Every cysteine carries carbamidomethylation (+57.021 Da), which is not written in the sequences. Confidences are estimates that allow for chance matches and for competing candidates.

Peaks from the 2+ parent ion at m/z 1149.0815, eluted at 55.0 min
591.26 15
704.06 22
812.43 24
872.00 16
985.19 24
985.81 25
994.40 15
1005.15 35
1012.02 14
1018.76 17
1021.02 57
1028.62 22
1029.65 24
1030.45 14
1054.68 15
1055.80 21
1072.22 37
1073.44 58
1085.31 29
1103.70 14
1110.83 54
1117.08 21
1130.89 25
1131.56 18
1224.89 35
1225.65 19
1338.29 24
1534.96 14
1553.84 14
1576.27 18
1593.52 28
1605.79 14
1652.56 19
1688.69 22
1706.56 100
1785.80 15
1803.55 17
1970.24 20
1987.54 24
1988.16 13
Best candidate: LTTSEIVNTIYDNELPAIAGY, probability 90%
Elemental formula: C103H161N23O36
Theoretical neutral mass: 2296.1475 Da
Precursor error: +0.4 ppm
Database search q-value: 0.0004
Protein match: Peptidase C39-like domain-containing protein (CLNEO_23440, A0A136WCX2)
Location: 308-328
Species: Anaerotignum neopropionicum
Peptide ends: one end was not made by the enzyme
Order not shown by the fragments: L1-I6, V7-T9, Y11-E14, A17-I18, A19-Y21
Annotation:
- b15, 1706.56
- b10, 1072.22
- b14, 1593.52
- y12, 1338.29
- b18, 1987.54
- y7, 704.06
- b15-H2O, 1688.69
- y15, 1652.56
- b16, 1803.55
- b16-H2O, 1785.80
- y6, 591.26

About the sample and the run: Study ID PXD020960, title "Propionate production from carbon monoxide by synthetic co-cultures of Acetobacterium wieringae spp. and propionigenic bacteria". The study's record names Acetobacterium wieringae and Anaerotignum neopropionicum DSM 3847. Sample conditions: strain: Acetobacterium wieringae strain JM + Anaerotignum neopropionicum DSM 3847; material: cell pellet; treatment: carbon monoxide with 20 mM acetate; medium: basal medium with 1 mM formate, 0.1 g/L yeast extract, 20 mM acetate, CO/N2/CO2 (50:30:20) headspace; time: day 15; extract: SDS lysate, in-gel trypsin digest; fraction: gel slice 1. The peptides come from proteins digested with trypsin. Data were collected with CID fragmentation on LTQ Orbitrap. Fragment masses are of low resolution, good to about 0.5 m/z.